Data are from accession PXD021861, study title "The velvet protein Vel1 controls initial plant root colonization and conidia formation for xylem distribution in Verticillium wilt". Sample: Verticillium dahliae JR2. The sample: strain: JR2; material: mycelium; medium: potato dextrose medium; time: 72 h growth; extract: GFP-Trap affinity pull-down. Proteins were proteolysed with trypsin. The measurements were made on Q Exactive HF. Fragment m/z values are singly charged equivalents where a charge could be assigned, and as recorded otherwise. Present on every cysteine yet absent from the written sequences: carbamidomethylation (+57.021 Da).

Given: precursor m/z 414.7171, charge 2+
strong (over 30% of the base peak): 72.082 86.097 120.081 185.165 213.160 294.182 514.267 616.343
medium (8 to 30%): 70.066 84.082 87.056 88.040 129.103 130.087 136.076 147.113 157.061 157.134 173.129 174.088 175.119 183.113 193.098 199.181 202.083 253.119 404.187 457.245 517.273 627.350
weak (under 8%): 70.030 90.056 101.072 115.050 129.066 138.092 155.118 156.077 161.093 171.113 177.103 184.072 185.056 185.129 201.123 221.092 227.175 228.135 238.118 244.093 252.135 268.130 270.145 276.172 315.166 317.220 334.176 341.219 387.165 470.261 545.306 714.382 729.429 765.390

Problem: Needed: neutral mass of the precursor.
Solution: Using (m/z − 1.00728) × 2, the mass is 827.420 Da.

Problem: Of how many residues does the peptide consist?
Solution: Peptide length = 7 residues.

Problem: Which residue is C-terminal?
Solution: That is lysine (K).

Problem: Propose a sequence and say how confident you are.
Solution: NSIGYFK
Confidence: near certain

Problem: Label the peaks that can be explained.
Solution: [(147.113, "y1"), (294.182, "y2"), (457.245, "y3"), (514.267, "y4"), (627.350, "y5"), (714.382, "y6"), (202.083, "b2"), (315.166, "b3"), (129.103, "y1-H2O"), (130.087, "y1-NH3"), (276.172, "y2-H2O"), (184.072, "b2-H2O"), (185.056, "b2-NH3"), (87.056, "a1"), (174.088, "a2"), (171.113, "int IG"), (173.129, "int SI-CO"), (183.113, "int SI-H2O"), (193.098, "int GY-CO"), (201.123, "int SI"), (221.092, "int GY"), (334.176, "int IGY"), (84.082, "imm K-NH3"), (86.097, "imm L/I"), (120.081, "imm F"), (136.076, "imm Y")]